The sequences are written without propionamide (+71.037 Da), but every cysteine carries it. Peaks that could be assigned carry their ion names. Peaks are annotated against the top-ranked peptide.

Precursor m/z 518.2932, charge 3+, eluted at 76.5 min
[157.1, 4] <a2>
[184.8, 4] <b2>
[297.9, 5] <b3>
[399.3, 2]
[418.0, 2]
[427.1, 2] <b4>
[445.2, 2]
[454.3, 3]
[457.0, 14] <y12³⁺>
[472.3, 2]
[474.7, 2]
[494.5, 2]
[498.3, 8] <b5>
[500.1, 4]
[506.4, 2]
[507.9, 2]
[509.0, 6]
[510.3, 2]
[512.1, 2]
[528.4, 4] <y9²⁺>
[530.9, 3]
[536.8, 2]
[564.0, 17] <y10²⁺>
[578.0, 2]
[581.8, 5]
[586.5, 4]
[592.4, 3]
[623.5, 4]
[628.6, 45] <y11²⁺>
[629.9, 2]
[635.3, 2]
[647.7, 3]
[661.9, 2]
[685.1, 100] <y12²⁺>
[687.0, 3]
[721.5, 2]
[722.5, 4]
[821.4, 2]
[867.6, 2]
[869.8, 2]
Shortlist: {"ALLEADANLRPELK": "probable, 90%"}
Mass error: -2.8 ppm
Backbone bonds with an ion: 4 of 13
Taxon: Eubacterium maltosivorans
Order not fixed by the main ion series: A1-L2, D6-K14

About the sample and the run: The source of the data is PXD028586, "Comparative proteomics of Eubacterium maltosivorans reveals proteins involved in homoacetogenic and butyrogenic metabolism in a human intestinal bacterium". The sample was obtained from Eubacterium maltosivorans. Sample conditions: material: cells; time: late exponential phase. The peptides result from digestion with trypsin. Fragment spectra were generated by CID and measured on LTQ Orbitrap. Low-resolution MS/MS; allow 0.5 m/z on fragment masses.